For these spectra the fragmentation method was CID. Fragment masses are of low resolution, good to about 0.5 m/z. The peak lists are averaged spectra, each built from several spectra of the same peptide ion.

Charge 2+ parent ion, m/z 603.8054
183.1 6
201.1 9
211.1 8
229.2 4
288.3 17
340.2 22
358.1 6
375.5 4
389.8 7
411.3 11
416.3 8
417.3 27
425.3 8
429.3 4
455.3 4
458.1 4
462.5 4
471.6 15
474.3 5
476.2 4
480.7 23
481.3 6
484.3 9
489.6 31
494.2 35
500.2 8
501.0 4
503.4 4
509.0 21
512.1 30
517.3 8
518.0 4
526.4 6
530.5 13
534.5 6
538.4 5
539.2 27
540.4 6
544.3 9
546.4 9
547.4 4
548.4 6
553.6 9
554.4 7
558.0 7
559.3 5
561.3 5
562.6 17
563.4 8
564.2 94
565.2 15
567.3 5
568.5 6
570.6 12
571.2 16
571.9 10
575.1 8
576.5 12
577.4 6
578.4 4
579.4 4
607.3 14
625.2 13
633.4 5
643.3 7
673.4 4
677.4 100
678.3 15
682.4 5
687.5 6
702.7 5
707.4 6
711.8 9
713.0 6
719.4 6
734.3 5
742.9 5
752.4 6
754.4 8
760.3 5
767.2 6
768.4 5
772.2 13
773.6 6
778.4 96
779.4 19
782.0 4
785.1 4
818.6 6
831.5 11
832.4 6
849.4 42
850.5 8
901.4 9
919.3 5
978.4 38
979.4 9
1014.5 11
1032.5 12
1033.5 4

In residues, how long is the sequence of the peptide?
10 residues.

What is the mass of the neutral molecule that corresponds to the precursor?
M = (m/z − 1.00728) × 2 = 1205.596 Da.

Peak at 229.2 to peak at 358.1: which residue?
The gap is 128.9, which matches glutamate (E), residue mass 129.0.

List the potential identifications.
EVEATLM[Oxidation]ELR (99%)

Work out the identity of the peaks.
201.1,a2
211.1,b2-18
229.2,b2
288.3,y2
340.2,b3-18
358.1,b3
411.3,b4-18
417.3,y3
429.3,b4
489.6,y8(2+)
512.1,b5-18
530.5,b5 or y9-18(2+)
539.2,y9(2+)
564.2,y4
565.2,y4 iso1
625.2,b6-18
643.3,b6
677.4,y5
678.3,y5 iso1
778.4,y6
779.4,y6 iso1
831.5,y7-18
849.4,y7
850.5,y7 iso1
901.4,b8-18
919.3,b8
978.4,y8
979.4,y8 iso1
1014.5,b9-18
1032.5,b9
1033.5,b9 iso1